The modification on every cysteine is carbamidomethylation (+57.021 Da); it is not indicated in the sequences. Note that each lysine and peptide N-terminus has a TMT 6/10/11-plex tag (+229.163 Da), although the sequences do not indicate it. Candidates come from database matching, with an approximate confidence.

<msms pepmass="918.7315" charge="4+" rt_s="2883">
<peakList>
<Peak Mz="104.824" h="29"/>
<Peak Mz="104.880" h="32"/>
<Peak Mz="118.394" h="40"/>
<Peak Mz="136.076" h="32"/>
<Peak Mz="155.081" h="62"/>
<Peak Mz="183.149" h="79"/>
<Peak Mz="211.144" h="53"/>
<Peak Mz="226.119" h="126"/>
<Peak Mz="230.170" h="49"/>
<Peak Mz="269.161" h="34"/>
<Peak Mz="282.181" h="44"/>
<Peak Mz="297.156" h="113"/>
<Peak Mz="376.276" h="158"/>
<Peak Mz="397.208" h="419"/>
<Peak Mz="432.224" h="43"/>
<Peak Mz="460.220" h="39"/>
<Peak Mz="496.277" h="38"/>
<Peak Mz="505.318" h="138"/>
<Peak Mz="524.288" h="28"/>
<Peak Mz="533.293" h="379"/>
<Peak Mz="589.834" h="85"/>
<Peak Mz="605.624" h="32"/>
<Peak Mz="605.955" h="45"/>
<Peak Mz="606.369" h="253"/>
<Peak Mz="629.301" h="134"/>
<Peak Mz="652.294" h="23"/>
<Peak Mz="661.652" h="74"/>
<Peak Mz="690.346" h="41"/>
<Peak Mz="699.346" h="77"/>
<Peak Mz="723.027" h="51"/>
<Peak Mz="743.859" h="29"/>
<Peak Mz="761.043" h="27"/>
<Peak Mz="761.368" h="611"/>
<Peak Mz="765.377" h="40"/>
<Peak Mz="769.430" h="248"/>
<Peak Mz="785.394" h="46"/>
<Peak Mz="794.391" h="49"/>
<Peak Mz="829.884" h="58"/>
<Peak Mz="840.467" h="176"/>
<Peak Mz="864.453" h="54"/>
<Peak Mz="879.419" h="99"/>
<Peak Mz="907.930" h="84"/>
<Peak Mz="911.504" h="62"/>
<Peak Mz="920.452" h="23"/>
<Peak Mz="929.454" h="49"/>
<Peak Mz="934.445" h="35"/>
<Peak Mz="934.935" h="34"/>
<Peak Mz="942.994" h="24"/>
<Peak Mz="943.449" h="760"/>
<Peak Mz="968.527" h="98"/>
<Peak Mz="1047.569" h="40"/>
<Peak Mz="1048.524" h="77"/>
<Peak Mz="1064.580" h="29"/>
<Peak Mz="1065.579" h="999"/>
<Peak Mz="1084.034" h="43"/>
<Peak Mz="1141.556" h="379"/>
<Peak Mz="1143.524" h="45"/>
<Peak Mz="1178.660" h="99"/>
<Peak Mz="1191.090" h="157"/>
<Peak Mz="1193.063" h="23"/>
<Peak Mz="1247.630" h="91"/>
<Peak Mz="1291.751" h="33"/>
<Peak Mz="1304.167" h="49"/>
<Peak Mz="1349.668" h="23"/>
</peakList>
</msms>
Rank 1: DCFIVYQGHHGDVGAPIADVILPGAAYTEK, very high
Elemental formula: C161[13C]8H257N39[15N]2O48S
Explained intensity: 93%
Bonds covered: 22 of 29
Protein: NADH-ubiquinone oxidoreductase 75 kDa subunit, mitochondrial (Ndufs1, Q66HF1)
Residues: 563-592
Species: Rattus norvegicus
Observed mass: 3670.897 Da
Order not fixed by the main ion series: D1-F3, Y6-H10, G11-D12
Ion assignments:
- y_8, 1065.579
- b_15++, 943.449
- b_19+++, 761.368
- int(PIAD), 397.208
- b_19++, 1141.556
- y_8++, 533.293
- y_3, 606.369
- y_4, 769.430
- y_5, 840.467
- y_1, 376.276
- b_20++, 1191.090
- y_2, 505.318
- b_15+++, 629.301
- int(GAP), 226.119
- int(PGAA), 297.156
- y_9, 1178.660
- b_13++, 879.419
- y_7, 968.527
- b_21++, 1247.630
- y_9++, 589.834
- b_14++, 907.930
- int(PI-CO), 183.149
- b_17+++, 699.346
- b_17++, 1048.524
- b_16+++, 661.652
- y_6, 911.504
- int(PG), 155.081
- b_12++, 829.884
- b_5, 864.453
- int(PI), 211.144
- b_18+++, 723.027
- b_22++, 1304.167
- whole tag, 230.170
- b_20+++, 794.391
- b_14+++ 13C, 605.955
- int(API), 282.181
- b_18++, 1084.034
- b_4, 765.377
- y_8-H2O, 1047.569
- int(PGAAY), 460.220
- int(PIADV), 496.277
- b_15-H2O++, 934.445
- b_15-NH3++, 934.935
- y_10, 1291.751
- immonium Y, 136.076
- b_14+++, 605.624
- b_10++, 743.859
- y_8-H2O++, 524.288
- b_3, 652.294

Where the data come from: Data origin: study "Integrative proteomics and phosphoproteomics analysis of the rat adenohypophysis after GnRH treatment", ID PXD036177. Sample from Rattus norvegicus. Experimental condition: material: adenohypophysis; multiplexed conditions: negative control and GnRH (gonadorelin) treated. Proteins were subjected to digestion with trypsin. Run on Q Exactive HF, fragmented with HCD.